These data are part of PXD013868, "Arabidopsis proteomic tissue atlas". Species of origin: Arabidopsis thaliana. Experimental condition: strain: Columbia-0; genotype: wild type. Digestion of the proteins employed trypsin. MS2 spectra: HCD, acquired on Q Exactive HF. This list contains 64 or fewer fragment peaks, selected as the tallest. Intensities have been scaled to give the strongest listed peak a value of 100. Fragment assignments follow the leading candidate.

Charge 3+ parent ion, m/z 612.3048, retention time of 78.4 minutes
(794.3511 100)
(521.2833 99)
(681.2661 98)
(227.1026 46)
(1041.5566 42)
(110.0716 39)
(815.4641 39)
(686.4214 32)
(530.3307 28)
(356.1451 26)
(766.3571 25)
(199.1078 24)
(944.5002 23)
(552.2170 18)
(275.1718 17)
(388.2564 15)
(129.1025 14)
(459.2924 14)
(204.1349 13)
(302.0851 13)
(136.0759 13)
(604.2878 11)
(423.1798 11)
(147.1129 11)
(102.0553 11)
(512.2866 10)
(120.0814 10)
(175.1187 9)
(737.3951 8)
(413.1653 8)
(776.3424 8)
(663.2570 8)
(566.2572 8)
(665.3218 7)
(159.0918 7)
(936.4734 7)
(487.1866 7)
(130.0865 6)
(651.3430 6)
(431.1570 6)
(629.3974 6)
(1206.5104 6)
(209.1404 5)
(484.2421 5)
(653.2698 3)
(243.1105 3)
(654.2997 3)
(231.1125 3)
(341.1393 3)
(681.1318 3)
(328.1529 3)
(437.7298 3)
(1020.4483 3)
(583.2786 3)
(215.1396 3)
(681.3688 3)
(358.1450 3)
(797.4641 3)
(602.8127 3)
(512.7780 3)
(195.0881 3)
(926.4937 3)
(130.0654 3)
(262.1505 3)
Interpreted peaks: 147.1129 -> y1; 204.1349 -> y2; 275.1718 -> y3; 388.2564 -> y4; 459.2924 -> y5; 530.3307 -> y6; 629.3974 -> y7; 686.4214 -> y8; 815.4641 -> y9; 944.5002 -> y10; 1041.5566 -> y11; 521.2833 -> y11^2+; 195.0881 -> b2; 423.1798 -> b4; 681.2661 -> b6; 341.1393 -> b6^2+; 794.3511 -> b7; 1020.4483 -> b9; 1206.5104 -> b11; 129.1025 -> y1-H2O; 130.0865 -> y1-NH3; 926.4937 -> y10-H2O; 663.2570 -> b6-H2O; 776.3424 -> b7-H2O; 653.2698 -> a6; 766.3571 -> a7; 199.1078 -> int PE-CO; 227.1026 -> int PE; 356.1451 -> int PEE; 358.1450 -> int PME; 413.1653 -> int PEEG; 487.1866 -> int PMEE; 102.0553 -> imm. E; 110.0716 -> imm. H
Possible sequences:
- HGPMEEIPEEGVAALAGK (very high, 99%)
PTMs: none; Molecular formula: C79H127N21O27S; Matched intensity: 81%; Cleavages seen: 14 of 17; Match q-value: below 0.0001